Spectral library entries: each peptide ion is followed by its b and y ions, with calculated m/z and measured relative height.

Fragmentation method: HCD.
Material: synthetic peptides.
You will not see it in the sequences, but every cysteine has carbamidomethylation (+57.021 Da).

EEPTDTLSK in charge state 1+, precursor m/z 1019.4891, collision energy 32
448.2766	28	y4
563.3035	10	y5
673.2675	16	b6
761.4039	100	y7
786.3516	31	b7
873.3836	18	b8

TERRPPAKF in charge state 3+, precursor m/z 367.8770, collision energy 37
166.0863	100	y1
231.0975	17	b2
272.1535	16	b4^2
320.6799	36	b5^2
369.2063	29	b6^2
404.7249	33	b7^2
468.7723	32	b8^2
543.2997	12	b4

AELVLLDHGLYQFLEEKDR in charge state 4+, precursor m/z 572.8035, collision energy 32
175.1190	20	y1
201.0870	100	b2
209.6241	1	y3^2
274.1454	2	y4^2
290.1459	6	y2
314.1711	26	b3
338.6667	4	y5^2
395.2087	13	y6^2
413.2395	4	b4
418.2408	13	y3
468.7429	12	y7^2
512.2598	12	y12^3
532.7722	4	y8^2
547.2834	26	y4
550.6021	10	y13^3
588.2968	25	y14^3
614.3038	8	y9^2
625.9915	55	y15^3
659.0143	33	y16^3
670.8459	3	y10^2
676.3260	60	y5
696.7090	19	y17^3
699.3566	22	y11^2
739.7232	2	y18^3
767.8860	36	y12^2
789.4101	37	y6
825.3995	30	y13^2
881.9416	30	y14^2
936.4785	29	y7
938.4836	46	y15^2
948.5149	1	b9
988.0178	7	y16^2
1061.5990	1	b10
1064.5371	8	y8
1227.6005	8	y9
1340.6844	2	y10
1397.7059	6	y11

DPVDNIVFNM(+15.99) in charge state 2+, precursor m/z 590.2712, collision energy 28
166.0532	100	y1
213.0870	13	b2
280.0962	67	y2
312.1554	13	b3
427.1646	39	y3
526.2330	19	y4
541.2253	15	b5
654.3093	83	b6
753.3777	65	b7
900.4462	25	b8